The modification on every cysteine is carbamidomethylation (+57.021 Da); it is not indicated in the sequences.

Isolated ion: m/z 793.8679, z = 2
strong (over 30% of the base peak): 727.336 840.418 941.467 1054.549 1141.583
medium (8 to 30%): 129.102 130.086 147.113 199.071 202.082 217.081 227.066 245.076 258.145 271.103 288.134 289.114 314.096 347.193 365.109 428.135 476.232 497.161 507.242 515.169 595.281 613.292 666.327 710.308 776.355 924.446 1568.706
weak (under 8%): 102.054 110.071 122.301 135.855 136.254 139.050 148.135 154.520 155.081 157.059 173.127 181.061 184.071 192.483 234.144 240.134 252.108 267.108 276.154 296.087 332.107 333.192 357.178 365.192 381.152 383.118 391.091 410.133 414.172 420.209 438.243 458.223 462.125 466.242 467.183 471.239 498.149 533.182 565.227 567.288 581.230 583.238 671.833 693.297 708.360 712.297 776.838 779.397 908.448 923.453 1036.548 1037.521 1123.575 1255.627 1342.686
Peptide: EDSNSLTLNHEAEK
Conf.: confident, 99%
Chemical formula: C64H103N19O28
Calculated monoisotopic mass: 1585.7220 Da
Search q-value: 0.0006
Order not fixed by the main ion series: E1-D2
Fragment assignments: a1 = 102.054 | H immonium = 110.071 | y1-H2O = 129.102 | y1-NH3 = 130.086 | y1 = 147.113 | SN-H2O internal = 184.071 | SN internal = 202.082 | a2 = 217.081 | b2-H2O = 227.066 | b2 = 245.076 | NH internal = 252.108 | y2-H2O = 258.145 | HE internal = 267.108 | SNS-H2O internal = 271.103 | y2 = 276.154 | SNS internal = 289.114 | b3-H2O = 314.096 | b3 = 332.107 | y3 = 347.193 | LNH internal = 365.192 | NHE internal = 381.152 | b4-H2O = 428.135 | y4-H2O = 458.223 | TLNH internal = 466.242 | y8²⁺ = 471.239 | y4 = 476.232 | b5-H2O = 515.169 | b5 = 533.182 | y5-H2O = 595.281 | y5 = 613.292 | y12²⁺ = 671.833 | y6-NH3 = 710.308 | b13-NH3²⁺ = 712.297 | y6 = 727.336 | y7 = 840.418 | y8-H2O = 923.453 | y8-NH3 = 924.446 | y8 = 941.467 | y9-H2O = 1036.548 | y9-NH3 = 1037.521 | y9 = 1054.549 | y10-H2O = 1123.575 | y10 = 1141.583 | y11 = 1255.627

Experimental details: The peptides come from proteins digested with trypsin. These spectra were measured on Orbitrap Fusion Lumos.